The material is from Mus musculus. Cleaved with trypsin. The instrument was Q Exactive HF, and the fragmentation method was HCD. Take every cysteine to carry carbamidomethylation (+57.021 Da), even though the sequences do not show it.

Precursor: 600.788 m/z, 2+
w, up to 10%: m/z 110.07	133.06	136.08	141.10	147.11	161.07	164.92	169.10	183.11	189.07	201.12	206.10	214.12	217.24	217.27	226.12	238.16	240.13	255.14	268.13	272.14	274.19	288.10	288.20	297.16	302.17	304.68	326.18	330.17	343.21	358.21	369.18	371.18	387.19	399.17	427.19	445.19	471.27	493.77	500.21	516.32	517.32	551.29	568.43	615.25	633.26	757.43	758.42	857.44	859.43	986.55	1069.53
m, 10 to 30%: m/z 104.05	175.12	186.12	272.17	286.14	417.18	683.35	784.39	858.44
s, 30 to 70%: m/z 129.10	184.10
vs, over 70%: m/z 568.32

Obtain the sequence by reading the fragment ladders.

Precursor at m/z 600.788 and 2+, hence neutral mass 1199.561 Da.

y fragments, read from the C-terminus, starting with one water and one proton (19.018):
y1 175.12: +156.10 = R
y2 272.17: +97.05 = P
y3 343.21: +71.04 = A
y4 471.27: +128.06 = Q
y5 568.32: +97.05 = P
y6 683.35: +115.03 = D
y7 784.39: +101.04 = T
y9 1069.53: +285.14 = perhaps E + R, or V + W (order unknown)
Between the last y ion and the whole peptide (MH+): 131.04 = M

The b ladder begins at 1.007 (a proton) and is read from the N-terminus:
b2 189.07: +188.06 = perhaps G + M, or S + T (order unknown)
b 417.18: +228.11 = perhaps D + L/I, or E + V, or M + P (order unknown)
b 633.26: +216.08 = perhaps D + T, or E + S (order unknown)

b 189.07 plus y 1069.53 differs from the neutral mass plus two protons by 57.02 = G

So far the sequence reads MG{228.11}TDPQAPR, with masses in place of the unread parts.

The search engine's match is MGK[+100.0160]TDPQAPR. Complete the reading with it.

K[+100.0160] weighs 228.111, for the gap of 228.11.
The whole peptide comes to 1199.560 Da, against 1199.561 measured.

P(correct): 0.90
Peak assignments:
* 104.05 = imm M
* 141.10 = AP-CO internal
* 161.07 = a2
* 169.10 = AP internal
* 175.12 = y1
* 189.07 = b2
* 226.12 = PQ internal
* 255.14 = y2-NH3
* 272.17 = y2
* 286.14 = GK[+100.0160] internal
* 297.16 = PQA internal
* 302.17 = K[+100.0160]T-CO internal
* 326.18 = y3-NH3
* 330.17 = K[+100.0160]T internal
* 343.21 = y3
* 369.18 = GK[+100.0160]T-H2O internal
* 387.19 = GK[+100.0160]T internal
* 399.17 = b3-H2O
* 417.18 = b3
* 427.19 = K[+100.0160]TD-H2O internal
* 445.19 = K[+100.0160]TD internal
* 471.27 = y4
* 500.21 = b4-H2O
* 551.29 = y5-NH3
* 568.32 = y5
* 615.25 = b5-H2O
* 633.26 = b5
* 683.35 = y6
* 784.39 = y7
* 1069.53 = y9